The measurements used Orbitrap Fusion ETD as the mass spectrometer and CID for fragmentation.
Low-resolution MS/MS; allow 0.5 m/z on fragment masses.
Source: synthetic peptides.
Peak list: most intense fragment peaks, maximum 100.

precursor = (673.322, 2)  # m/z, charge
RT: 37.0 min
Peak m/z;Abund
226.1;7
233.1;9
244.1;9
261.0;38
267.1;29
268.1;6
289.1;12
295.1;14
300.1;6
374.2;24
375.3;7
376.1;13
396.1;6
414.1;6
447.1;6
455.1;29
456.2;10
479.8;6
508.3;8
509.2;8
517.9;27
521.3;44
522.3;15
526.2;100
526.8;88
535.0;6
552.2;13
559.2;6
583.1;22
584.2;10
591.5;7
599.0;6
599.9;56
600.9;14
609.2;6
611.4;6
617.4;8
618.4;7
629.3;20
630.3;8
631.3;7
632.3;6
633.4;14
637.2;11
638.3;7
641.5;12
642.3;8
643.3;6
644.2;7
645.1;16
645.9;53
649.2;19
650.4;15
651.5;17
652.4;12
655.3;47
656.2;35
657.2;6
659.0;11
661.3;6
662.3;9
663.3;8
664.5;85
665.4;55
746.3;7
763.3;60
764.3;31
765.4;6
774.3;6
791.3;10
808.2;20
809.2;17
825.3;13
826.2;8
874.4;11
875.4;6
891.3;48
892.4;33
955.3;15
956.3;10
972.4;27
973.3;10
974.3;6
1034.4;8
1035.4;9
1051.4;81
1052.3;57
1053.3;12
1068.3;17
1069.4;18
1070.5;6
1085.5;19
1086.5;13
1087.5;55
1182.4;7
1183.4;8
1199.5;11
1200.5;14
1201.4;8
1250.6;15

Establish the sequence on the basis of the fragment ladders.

Converting the precursor at m/z 673.322 (2+) to neutral mass gives 1344.629 Da.

y-ion ladder, read starting at the C-terminus, from H2O plus a proton (19.018):
y2 261.0: +242.0 = a gap, perhaps E + L/I, or K/Q + N
y3 374.2: +113.2 = L/I
y4 521.3: +147.1 = F
y5 649.2: +127.9 = K/Q
y6 763.3: +114.1 = N
y7 891.3: +128.0 = K/Q
y8 1051.4: +160.1 = C(+57.02)
Mass difference, last y ion to MH+: 294.2 = a gap, perhaps F + F, or F + M(+15.99), or M + Y, or M(+15.99) + M(+15.99)

b-ion series, N-terminus onward, starting at 1.007 (a proton):
b2 295.1: +294.1 = a gap, perhaps F + F, or F + M(+15.99), or M + Y, or M(+15.99) + M(+15.99)
b3 455.1: +160.0 = C(+57.02)
b4 583.1: +128.0 = K/Q
b6 825.3: +242.2 = a gap, perhaps E + L/I, or K/Q + N
b7 972.4: +147.1 = F
b8 1085.5: +113.1 = L/I
b9 1199.5: +114.0 = N
Subtracting water and the last b ion from MH+: 128.1 = K/Q

Sequence with mass gaps: [gap 294.1]C[Carbamidomethyl](K/Q)N(K/Q)FLN(K/Q). L is written for L/I.

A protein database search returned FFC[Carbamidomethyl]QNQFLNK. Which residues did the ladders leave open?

The gap of 294.1 is FF, calculated 294.137.
Its calculated mass is 1344.628 Da, and the precursor gives 1344.629.

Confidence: 99%
Explained peaks:
526.2  y8^2+
664.5  p-H2O^2+
1051.4  y8
763.3  y6
1052.3  y8 isotope
599.9  y9^2+
891.3  y7
521.3  y4
261.0  y2
892.4  y7 isotope
764.3  y6 isotope
455.1  b3
267.1  a2
972.4  b7
374.2  y3
583.1  b4
808.2  b6-NH3
649.2  y5
1085.5  b8
1068.3  b8-NH3
955.3  b7-NH3
522.3  y4 isotope
295.1  b2
1086.5  b8 isotope
825.3  b6
1199.5  b9
874.4  y7-NH3
956.3  b7-NH3 isotope
584.2  b4 isotope
973.3  b7 isotope
456.2  b3 isotope
244.1  y2-NH3
826.2  b6 isotope
1034.4  y8-NH3
1182.4  b9-NH3
375.3  y3 isotope
746.3  y6-NH3
875.4  y7-NH3 isotope